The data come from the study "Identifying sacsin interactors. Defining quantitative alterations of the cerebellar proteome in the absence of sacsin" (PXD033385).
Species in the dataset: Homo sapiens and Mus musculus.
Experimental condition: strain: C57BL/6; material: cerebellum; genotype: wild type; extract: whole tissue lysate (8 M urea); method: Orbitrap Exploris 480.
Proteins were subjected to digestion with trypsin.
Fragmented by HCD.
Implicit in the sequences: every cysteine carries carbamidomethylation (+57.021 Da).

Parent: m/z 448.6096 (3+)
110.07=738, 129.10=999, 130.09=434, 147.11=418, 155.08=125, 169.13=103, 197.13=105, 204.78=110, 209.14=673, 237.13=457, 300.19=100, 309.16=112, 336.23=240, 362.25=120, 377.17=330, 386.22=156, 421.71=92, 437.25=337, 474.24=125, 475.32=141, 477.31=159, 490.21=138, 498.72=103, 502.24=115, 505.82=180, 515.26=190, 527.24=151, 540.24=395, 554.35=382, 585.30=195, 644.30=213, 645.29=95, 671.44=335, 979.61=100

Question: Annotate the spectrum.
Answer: 147.11 [y_1], 362.25 [y_3], 475.32 [y_4], 671.44 [y_6], 336.23 [y_6^2+], 477.31 [y_9^2+], 505.82 [y_10^2+], 554.35 [y_11^2+], 237.13 [b_2], 129.10 [y_1-H2O], 130.09 [y_1-NH3], 209.14 [a_2], 155.08 [PG internal], 169.13 [VP-CO internal], 197.13 [VP internal], 300.19 [VLS internal], 309.16 [PGPG internal], 437.25 [PGPGK internal], 110.07 [imm(H)]

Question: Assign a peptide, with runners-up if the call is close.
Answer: {"HVPGPGKPVLSKK": "99%"}

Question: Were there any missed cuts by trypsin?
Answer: Missed cleavages: 1; C-terminal to K12.